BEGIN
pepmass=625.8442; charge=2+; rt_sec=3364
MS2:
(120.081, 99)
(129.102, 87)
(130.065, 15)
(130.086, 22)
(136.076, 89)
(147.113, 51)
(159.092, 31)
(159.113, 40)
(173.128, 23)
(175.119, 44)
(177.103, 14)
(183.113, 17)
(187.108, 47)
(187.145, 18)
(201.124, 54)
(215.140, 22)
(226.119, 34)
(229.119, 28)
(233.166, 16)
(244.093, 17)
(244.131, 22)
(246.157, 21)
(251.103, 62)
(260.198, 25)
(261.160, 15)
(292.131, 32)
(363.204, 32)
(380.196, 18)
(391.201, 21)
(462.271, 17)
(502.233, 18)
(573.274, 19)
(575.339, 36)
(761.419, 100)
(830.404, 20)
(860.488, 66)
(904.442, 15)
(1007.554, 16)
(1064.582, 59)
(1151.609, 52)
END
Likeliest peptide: VSGFVWSEVLK
Chance of being right: 99%
Next best: none in contention
Mods: none
Elemental formula: C60H91N13O16
Monoisotopic mass: 1249.6707 Da
Share of listed intensity explained: 68%
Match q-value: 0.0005
Order not fixed by the main ion series: S7-V9
Labelled peaks: 147.113 -> y1; 260.198 -> y2; 575.339 -> y5; 761.419 -> y6; 860.488 -> y7; 1007.554 -> y8; 1064.582 -> y9; 1151.609 -> y10; 187.108 -> b2; 244.131 -> b3; 391.201 -> b4; 129.102 -> y1-H2O; 130.086 -> y1-NH3; 226.119 -> b3-H2O; 159.113 -> a2; 363.204 -> a4; 201.124 -> internal EV-CO; 229.119 -> internal EV; 292.131 -> internal SGF; 502.233 -> internal VWSE; 120.081 -> Imm-F; 159.092 -> Imm-W

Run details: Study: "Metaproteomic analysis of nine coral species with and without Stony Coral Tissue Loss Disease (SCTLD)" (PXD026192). Conditions of this sample: organism: Pseudodiploria clivosa; material: coral nubbin (tissue with skeleton). Cleaved with trypsin. The instrument in this experiment was Orbitrap Fusion Lumos.